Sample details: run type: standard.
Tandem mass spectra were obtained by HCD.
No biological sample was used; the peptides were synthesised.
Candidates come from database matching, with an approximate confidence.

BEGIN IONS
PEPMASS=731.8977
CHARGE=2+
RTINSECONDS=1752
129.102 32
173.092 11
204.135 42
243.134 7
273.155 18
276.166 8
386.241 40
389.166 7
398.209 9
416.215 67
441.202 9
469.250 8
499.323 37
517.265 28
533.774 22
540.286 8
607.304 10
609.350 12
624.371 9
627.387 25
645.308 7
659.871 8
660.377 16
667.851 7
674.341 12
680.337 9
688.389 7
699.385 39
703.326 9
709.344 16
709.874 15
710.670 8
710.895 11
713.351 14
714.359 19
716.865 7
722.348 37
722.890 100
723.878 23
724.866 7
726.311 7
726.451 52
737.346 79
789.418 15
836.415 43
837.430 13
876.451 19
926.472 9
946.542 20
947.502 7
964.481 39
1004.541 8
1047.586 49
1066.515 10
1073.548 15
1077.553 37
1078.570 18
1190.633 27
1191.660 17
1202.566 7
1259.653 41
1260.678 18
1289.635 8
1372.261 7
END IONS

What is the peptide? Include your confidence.
1. SGKLLQVGYTPDGK, probability 99%

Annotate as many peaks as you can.
204.135 y2 | 416.215 y4 | 517.265 y5 | 680.337 y6 | 737.346 y7 | 836.415 y8 | 964.481 y9 | 1077.553 y10 | 1190.633 y11 | 659.871 y12^2 | 688.389 y13^2 | 273.155 b3 | 386.241 b4 | 499.323 b5 | 627.387 b6 | 726.451 b7 | 946.542 b9 | 1047.586 b10 | 1259.653 b12 | 129.102 y1-18 | 398.209 y4-18 | 722.890 parent-18^2

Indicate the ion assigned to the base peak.
For m/z 722.890, the assignment is parent-18^2: the whole peptide after loss of water.

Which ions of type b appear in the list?
b3, b4, b5, b6, b7, b9, b10 and b12.

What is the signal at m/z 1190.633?
m/z 1190.633 is identified as y11, representing the last 11 residues (LLQVGYTPDGK), charge 1+.

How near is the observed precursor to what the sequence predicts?
Expected m/z 731.8986; deviation -1.3 ppm.